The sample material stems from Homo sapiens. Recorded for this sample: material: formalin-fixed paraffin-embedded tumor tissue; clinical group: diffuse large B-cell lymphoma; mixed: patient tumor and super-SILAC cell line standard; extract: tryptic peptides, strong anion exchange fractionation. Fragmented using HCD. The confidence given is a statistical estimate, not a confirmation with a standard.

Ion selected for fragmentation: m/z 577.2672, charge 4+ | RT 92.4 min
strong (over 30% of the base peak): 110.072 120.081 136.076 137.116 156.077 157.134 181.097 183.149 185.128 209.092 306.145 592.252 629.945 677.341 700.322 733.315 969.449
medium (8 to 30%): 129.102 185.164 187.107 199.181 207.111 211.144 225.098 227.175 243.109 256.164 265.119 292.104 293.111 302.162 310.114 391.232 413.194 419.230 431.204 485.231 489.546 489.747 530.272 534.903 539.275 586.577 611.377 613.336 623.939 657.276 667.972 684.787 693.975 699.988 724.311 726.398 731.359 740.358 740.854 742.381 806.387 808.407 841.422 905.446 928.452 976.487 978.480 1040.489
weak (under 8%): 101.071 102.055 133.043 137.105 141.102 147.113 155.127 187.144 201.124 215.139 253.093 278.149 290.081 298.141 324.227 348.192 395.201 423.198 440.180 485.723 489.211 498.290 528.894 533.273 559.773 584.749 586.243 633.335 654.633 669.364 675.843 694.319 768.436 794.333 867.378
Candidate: [Gln->pyro-Glu]-QPPLLGDHPAEYGGPHGGYHSH, high, 99%
Chemical formula: C104H140N30O31; Error: +4.2 ppm; Matched intensity: 42%; Bonds covered: 12 of 21; Protein: Heterogeneous nuclear ribonucleoprotein L (HNRNPL, P14866); Location: 306-327; Precursor neutral mass: 2305.040 Da; Stretches of unproven order: Q1-P2, G6-D7, A10-E11, Y12-P15, G17-H20
Peak identities: y1 at 156.077, y2 at 243.109, y6 at 657.276, y7 at 794.333, y11^2 at 584.749, y13^2 at 684.787, y14^2 at 733.315, y14^3 at 489.211, y15^3 at 534.903, y17^3 at 592.252, y18^3 at 629.945, y20^3 at 699.988, b2 at 209.092, b3 at 306.145, b4 at 419.230, b8 at 841.422, y2-18 at 225.098, y14-18^2 at 724.311, y20-18^2 at 1040.489, a2 at 181.097, a3 at 278.149, a4 at 391.232, int(PAE) at 298.141, int(GDH) at 310.114, int(PLL) at 324.227, int(LGDH) at 423.198, int(PLLGDH) at 633.335, imm(Q) at 101.071, imm(E) at 102.055, imm(H) at 110.072, imm(Y) at 136.076, y20^3 isotope at 700.322